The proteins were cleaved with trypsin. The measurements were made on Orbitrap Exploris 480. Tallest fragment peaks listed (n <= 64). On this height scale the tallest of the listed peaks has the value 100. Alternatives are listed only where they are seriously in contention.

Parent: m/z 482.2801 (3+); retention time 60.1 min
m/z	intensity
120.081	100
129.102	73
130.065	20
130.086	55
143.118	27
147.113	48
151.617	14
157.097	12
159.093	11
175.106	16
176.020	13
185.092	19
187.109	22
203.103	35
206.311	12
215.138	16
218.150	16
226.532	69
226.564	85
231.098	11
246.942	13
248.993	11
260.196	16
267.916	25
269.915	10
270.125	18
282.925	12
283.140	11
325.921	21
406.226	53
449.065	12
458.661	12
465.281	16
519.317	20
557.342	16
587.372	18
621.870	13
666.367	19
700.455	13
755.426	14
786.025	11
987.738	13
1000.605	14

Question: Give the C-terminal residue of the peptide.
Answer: Lysine, K.

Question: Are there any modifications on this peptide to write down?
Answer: No.

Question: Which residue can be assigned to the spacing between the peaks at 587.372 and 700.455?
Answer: Peak-to-peak difference 113.083; matches leucine or isoleucine (L/I), residue mass 113.084.

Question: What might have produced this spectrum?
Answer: TTEIGDKIVEVLK [99%]

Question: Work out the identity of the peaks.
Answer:
ion	m/z
y(1)	147.113
y(2)	260.196
y(5)	587.372
y(6)	700.455
y(9)	1000.605
y(10)^2+	557.342
y(11)^2+	621.870
b(2)	203.103
y(1)-18	129.102
y(1)-17	130.086
b(2)-18	185.092
a(2)	175.106

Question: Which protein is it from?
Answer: 3-isopropylmalate dehydrogenase (DAEQUDRAFT_749843, A0A165S2W6, Daedalea quercina), residues 368 to 380; it is shared, with other genes numbering 1.

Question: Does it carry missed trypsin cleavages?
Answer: 1 in total, after K7.